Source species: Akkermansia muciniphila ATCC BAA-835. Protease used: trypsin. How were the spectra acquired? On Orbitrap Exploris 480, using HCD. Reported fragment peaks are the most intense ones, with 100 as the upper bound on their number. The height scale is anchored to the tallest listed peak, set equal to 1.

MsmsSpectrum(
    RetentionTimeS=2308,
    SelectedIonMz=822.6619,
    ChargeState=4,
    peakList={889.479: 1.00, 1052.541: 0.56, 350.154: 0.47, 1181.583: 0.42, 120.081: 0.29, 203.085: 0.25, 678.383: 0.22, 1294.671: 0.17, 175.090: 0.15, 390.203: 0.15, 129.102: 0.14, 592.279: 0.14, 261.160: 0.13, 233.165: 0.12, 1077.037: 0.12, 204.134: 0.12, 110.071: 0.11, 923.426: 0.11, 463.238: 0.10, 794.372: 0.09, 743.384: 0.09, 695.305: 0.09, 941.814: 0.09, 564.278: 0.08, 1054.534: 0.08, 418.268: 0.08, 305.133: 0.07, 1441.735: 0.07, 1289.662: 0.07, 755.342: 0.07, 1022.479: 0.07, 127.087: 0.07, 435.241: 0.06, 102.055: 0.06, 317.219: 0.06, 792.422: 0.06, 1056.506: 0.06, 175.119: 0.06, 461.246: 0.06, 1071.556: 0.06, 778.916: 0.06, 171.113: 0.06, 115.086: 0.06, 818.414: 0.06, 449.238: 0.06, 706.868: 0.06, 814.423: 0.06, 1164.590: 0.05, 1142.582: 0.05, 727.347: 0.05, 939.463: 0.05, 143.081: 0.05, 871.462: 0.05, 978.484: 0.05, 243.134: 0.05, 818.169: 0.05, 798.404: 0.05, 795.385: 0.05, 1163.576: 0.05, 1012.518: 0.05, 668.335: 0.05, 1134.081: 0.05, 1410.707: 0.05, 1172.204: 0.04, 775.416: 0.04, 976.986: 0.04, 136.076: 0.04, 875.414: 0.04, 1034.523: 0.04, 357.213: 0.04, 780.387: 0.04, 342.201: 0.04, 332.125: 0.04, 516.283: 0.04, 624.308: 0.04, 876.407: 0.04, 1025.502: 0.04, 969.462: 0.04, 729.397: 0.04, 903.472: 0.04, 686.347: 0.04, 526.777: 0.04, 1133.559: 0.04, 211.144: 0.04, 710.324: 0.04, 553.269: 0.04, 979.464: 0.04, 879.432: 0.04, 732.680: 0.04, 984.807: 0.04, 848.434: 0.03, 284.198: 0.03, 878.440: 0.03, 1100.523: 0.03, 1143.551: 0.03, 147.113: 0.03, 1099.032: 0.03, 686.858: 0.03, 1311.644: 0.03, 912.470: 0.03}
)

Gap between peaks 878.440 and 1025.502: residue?
Observed 147.062, residue mass 147.068, matched to phenylalanine (F).

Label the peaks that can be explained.
y1 (175.119); y3 (449.238); y5 (695.305); y6 (794.372); y7 (923.426); y8 (1022.479); y11 2+ (668.335); y15 2+ (875.414); y16 2+ (939.463); b2 (171.113); b3 (284.198); b8 (878.440); b9 (1025.502); b12 (1311.644); b13 (1410.707); b15 2+ (798.404); b17 2+ (912.470); b18 2+ (976.986); b19 2+ (1012.518); b20 2+ (1077.037); b21 2+ (1133.559); b17-H2O 2+ (903.472); prec-H2O 4+ (818.169); prec-NH3 4+ (818.414); imm E (102.055); imm H (110.071); imm F (120.081)

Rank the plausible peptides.
VALVDHNEFSQAVKGVEEAEIVEVMDHHR, confident
Further peaks fit a co-eluting peptide: AMFLEYPNPYTLGK, 2+, precursor 822.41. Ions: y1 (147.113); b2 (203.085); y2 (204.134); y3 (317.219); b3 (350.154); y4 (418.268); b4 (463.238); b5 (592.279); y6 (678.383); b6 (755.342); y7 (792.422); y8 (889.479); y9 (1052.541); y10 (1181.583); y11 (1294.671); y12 (1441.735)